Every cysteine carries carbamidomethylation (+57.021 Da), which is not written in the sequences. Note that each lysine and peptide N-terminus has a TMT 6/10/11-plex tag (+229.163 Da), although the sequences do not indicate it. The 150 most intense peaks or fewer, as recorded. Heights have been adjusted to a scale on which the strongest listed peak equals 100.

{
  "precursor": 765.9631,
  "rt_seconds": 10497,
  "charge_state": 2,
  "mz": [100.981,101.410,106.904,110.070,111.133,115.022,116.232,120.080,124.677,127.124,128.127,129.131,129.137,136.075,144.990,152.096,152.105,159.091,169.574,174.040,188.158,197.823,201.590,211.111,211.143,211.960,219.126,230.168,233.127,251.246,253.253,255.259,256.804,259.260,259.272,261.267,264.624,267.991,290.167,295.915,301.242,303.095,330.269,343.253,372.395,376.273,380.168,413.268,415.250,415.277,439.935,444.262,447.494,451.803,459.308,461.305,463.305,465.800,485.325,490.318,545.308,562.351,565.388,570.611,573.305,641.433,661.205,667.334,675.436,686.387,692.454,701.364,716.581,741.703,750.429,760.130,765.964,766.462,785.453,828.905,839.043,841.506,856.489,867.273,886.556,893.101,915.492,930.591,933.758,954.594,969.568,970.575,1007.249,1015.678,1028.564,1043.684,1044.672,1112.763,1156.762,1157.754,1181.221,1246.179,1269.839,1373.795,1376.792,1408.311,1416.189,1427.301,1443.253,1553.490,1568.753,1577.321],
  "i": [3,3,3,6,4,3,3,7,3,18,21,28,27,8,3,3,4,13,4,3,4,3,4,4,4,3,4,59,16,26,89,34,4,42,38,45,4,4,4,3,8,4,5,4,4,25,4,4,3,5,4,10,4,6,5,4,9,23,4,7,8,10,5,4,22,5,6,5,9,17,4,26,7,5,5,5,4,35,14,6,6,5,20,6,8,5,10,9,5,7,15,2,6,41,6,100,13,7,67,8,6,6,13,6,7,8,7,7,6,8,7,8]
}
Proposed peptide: VDEIVALWK
Certainty: 0.90
Modifications: only the fixed ones
Mass error: -7.0 ppm
Matched intensity: 25%
Backbone bonds with an ion: 7 of 8
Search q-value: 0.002
Species: Mytilus galloprovincialis
Residues whose order the peaks leave open: V1-D2
Peak annotations: 376.273 (y1) | 562.351 (y2) | 675.436 (y3) | 444.262 (b2) | 573.305 (b3) | 686.387 (b4) | 785.453 (b5) | 856.489 (b6) | 969.568 (b7) | 301.242 (a1) | 545.308 (a3) | 765.964 (precursor(2+)) | 159.091 (Imm-W) | 230.168 (whole tag) | 127.124 (reporter) | 128.127 (reporter) | 129.131 (reporter) | 129.137 (reporter) | 970.575 (b7 13C)

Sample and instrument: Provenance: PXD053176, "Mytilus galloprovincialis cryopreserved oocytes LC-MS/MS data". The sample was sourced from Mytilus galloprovincialis. Proteins were proteolysed with trypsin. Instrument | LTQ Orbitrap Elite.